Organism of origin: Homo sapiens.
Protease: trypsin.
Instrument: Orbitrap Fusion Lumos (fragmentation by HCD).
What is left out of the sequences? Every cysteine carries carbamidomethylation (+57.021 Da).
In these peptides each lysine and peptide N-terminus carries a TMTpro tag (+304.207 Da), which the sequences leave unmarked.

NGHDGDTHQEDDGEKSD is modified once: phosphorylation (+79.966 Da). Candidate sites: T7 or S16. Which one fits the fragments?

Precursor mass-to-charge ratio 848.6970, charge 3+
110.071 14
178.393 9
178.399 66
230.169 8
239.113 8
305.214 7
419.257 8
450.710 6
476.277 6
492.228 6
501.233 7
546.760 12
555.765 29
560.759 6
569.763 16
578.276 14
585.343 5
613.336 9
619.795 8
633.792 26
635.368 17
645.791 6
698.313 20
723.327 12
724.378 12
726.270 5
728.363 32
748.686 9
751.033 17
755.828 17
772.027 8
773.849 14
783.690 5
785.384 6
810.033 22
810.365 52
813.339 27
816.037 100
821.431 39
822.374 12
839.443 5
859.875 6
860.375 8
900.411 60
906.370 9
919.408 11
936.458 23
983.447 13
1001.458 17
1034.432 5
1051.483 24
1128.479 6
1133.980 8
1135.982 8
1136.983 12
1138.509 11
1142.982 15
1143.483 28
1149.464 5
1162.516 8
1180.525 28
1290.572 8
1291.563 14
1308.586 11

S16 carries the modification: NGHDGDTHQEDDGEKS[+79.9663]D. For b9++ at 633.792, b10++ at 698.313 and b12++ at 813.339, S16 gives a match and placement on T7 gives none.

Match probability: 0.99
Fragment matches:
imm H 110.071
int TH 239.113
tag ion 305.214
b1 419.257
b6++ 450.710
b2 476.277
b7-H2O++ 492.228
b7++ 501.233
b8-H2O++ 560.759
b8++ 569.763
a3 585.343
b3 613.336
b9++ 633.792
y3-H3PO4 635.368
b10++ 698.313
y10-H3PO4++ 723.327
b4 728.363
b11++ 755.828
y11-H3PO4++ 773.849
b5 785.384
b12++ 813.339
p-H3PO4+++ 816.037
y5-H3PO4 821.431
y13-H3PO4++ 859.875
y13-H3PO4++ isotope 860.375
b6 900.411
b14++ 906.370
y5 919.408
y6-H3PO4 936.458
b7-H2O 983.447
b7 1001.458
y6 1034.432
y7-H3PO4 1051.483
b8 1138.509
y7 1149.464
y8-H3PO4 1180.525
y9-H3PO4 1308.586